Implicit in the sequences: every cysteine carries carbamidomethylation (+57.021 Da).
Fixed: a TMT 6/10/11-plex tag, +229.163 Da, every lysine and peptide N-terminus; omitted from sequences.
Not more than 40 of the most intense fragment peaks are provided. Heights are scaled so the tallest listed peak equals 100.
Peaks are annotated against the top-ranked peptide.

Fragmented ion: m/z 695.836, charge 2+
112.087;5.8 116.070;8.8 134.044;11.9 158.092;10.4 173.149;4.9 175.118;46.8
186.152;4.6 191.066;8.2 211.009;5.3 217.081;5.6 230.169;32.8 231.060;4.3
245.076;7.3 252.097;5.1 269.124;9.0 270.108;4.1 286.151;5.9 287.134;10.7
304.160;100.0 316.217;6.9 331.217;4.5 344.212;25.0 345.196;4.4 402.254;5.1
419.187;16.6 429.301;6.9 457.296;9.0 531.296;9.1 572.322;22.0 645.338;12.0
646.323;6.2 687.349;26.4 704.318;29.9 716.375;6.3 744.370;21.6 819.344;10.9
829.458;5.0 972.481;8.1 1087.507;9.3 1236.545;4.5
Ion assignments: 175.118 = y1+ +R | 304.160 = y2+ +E | 419.187 = y3+ +D | 704.318 = y6+ +GID | 819.344 = y7+ +D | 344.212 = b1+ +N | 457.296 = b2+ +L | 572.322 = b3+ +D | 687.349 = b4+ +D | 744.370 = b5+ +G | 972.481 = b7+ +ID | 1087.507 = b8+ +D | 158.092 = y1-NH3+ | 286.151 = y2-H2O+ | 287.134 = y2-NH3+ | 316.217 = a1+ | 429.301 = a2+ | 716.375 = a5+ | 217.081 = int. DE-CO | 231.060 = int. DD | 245.076 = int. DE | 112.087 = imm. R-NH3 | 230.169 = tag ion
Top candidate: NLDDGIDDER, probability 0.99
Modifications: only the fixed ones | Monoisotopic mass: 1389.6575 Da | Matched intensity: 79% | Bonds covered: 8 of 9 | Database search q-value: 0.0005 | Observed mass: 1389.657 Da | Residues the ladder does not order: I6-D7

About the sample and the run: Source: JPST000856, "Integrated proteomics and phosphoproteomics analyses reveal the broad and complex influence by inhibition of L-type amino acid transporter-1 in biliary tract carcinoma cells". Species: Homo sapiens. Experimental condition: strain: KKU-055; material: biliary tract cancer cells; extract: whole proteome. Digestion protease: trypsin. The instrument was Q Exactive.